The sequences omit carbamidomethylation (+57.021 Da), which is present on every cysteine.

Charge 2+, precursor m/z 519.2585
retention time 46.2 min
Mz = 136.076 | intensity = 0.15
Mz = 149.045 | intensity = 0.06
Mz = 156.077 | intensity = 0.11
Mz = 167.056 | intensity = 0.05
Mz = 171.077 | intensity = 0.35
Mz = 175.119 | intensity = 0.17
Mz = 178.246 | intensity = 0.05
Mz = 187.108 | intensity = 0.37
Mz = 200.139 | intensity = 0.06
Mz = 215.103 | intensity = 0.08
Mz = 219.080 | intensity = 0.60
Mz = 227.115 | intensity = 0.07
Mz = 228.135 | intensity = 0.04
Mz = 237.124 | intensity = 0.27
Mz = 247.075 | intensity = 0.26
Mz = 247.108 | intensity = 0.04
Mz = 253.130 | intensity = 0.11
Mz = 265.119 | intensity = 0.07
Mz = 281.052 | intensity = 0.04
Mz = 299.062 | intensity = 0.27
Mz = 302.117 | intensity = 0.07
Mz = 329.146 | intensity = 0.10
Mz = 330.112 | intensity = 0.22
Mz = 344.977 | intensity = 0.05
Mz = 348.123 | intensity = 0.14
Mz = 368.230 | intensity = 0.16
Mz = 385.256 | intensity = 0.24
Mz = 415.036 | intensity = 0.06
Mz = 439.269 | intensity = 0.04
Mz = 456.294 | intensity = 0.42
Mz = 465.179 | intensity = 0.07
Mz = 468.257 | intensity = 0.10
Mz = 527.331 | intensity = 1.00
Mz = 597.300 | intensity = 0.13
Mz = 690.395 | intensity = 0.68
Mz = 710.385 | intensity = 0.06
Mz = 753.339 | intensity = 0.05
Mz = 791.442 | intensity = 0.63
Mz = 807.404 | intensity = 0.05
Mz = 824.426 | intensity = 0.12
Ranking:
* DMTYAAPLR (99%)
Modified residues: none; Formula: C45H72N12O14S; Theoretical neutral mass: 1036.5012 Da; Explained intensity: 67%; Cleavages seen: 6 of 8
Labelled peaks:
- immonium Y, 136.076
- y1, 175.119
- a2, 219.080
- int TY-CO, 237.124
- b2, 247.075
- int TY-H2O, 247.108
- int TY, 265.119
- b3-H2O, 330.112
- b3, 348.123
- y3-NH3, 368.230
- y3, 385.256
- y4-NH3, 439.269
- y4, 456.294
- y5, 527.331
- y6, 690.395
- y7, 791.442

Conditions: Sample origin: Moorella thermoacetica ATCC 39073. Sample conditions: strain: ATCC 39073. Cleavage enzyme: trypsin. Which instrument and fragmentation? Orbitrap Fusion Lumos and HCD.